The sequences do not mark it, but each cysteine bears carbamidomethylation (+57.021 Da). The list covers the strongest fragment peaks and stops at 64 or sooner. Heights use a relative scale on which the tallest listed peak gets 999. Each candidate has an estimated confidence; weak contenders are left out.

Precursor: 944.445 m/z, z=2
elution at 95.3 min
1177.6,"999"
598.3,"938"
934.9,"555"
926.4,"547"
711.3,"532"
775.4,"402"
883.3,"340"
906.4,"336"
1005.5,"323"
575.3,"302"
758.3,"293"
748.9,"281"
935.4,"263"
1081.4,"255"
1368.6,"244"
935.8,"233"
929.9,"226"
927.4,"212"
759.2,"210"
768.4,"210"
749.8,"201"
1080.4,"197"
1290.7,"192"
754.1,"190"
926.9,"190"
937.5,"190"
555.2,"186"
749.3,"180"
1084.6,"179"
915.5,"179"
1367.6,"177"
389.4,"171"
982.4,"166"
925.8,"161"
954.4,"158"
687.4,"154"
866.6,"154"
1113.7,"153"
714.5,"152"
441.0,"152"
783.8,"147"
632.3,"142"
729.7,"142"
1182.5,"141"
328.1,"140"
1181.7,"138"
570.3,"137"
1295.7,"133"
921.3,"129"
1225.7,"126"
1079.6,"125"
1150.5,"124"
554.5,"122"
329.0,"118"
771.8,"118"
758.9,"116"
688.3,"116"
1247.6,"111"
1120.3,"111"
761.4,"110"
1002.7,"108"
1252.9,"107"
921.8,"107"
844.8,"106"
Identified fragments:
* 328.1 = b3-H2O
* 570.3 = a5
* 575.3 = y7
* 598.3 = b5
* 711.3 = b6
* 714.5 = y15^2+
* 768.4 = b7
* 775.4 = y9
* 883.3 = b8
* 906.4 = y10
* 935.4 = p-H2O^2+
* 954.4 = a9
* 982.4 = b9
* 1005.5 = y11
* 1177.6 = y13
* 1182.5 = b11-H2O
* 1290.7 = y14
* 1295.7 = b12-H2O
Proposed peptide: (-17.03)-QYADHIGDVMSISVAGGGK - confident, 99%
Theoretical neutral mass: 1886.8833 Da | Explained intensity: 41% | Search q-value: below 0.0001 | From protein: Guanine nucleotide-binding protein subunit beta (AB1Y20_002127, A0AB34J882) | Organism: Prymnesium parvum | Precursor neutral mass: 1886.875 Da | Stretches of unproven order: Q1-D4, S11-I12, S13-K19

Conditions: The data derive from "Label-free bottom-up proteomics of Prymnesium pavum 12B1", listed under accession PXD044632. This one is from Prymnesium parvum. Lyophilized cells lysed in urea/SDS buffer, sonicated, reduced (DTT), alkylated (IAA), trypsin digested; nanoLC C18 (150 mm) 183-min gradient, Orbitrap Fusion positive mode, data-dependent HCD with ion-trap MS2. Sample conditions: strain: 12B1; material: lyophilized cell pellet; extract: tryptic peptides (urea/SDS lysate). The proteins had been digested by trypsin. Recorded with CID fragmentation (instrument: Orbitrap Fusion). Expect fragment mass errors of up to 0.5 m/z.